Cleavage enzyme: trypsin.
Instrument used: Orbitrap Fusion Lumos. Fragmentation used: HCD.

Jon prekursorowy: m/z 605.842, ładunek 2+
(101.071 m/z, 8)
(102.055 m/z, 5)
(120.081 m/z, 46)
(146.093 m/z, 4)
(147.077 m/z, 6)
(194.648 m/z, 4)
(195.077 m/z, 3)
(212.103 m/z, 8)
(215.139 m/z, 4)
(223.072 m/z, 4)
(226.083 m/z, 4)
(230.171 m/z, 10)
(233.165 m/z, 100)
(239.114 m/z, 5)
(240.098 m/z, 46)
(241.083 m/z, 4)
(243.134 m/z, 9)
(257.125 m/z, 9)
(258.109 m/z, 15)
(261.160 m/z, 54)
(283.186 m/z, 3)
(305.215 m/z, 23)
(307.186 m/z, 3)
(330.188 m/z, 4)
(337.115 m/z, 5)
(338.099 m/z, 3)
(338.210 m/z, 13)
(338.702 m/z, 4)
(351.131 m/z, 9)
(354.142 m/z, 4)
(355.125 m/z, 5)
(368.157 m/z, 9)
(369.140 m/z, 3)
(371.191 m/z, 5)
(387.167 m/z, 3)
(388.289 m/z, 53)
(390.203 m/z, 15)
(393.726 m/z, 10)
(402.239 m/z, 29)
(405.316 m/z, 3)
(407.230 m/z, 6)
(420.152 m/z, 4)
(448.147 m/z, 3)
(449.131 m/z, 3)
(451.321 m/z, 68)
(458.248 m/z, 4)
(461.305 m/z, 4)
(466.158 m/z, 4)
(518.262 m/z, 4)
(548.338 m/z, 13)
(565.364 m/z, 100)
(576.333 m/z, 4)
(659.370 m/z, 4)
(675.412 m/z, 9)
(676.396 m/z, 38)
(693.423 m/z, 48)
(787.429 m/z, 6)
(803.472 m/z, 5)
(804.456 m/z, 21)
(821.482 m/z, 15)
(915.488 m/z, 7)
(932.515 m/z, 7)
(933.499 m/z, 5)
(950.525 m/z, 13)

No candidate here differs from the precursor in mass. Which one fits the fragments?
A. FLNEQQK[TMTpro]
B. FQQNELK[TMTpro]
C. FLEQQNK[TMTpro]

FLEQQNK[TMTpro], candidate C. b and y ions with a match: 3 for A, 1 for B and 8 for C.

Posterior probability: 99%
Fragment annotation: 565.364 y2 | 233.165 a2 | 451.321 y1 | 261.160 b2 | 693.423 y3 | 240.098 internal-EQ-H2O | 120.081 immonium F | 676.396 y3-NH3 | 305.215 intact tag | 804.456 y4-NH3 | 821.482 y4 | 390.203 b3 | 258.109 internal-EQ | 950.525 y5 | 548.338 y2-NH3 | 257.125 internal-QQ | 243.134 internal-LE | 675.412 y3-H2O | 101.071 immonium Q | 932.515 y5-H2O | 102.055 immonium E | 803.472 y4-H2O | 371.191 internal-LEQ | 933.499 y5-NH3 | 215.139 internal-LE-CO | 518.262 b4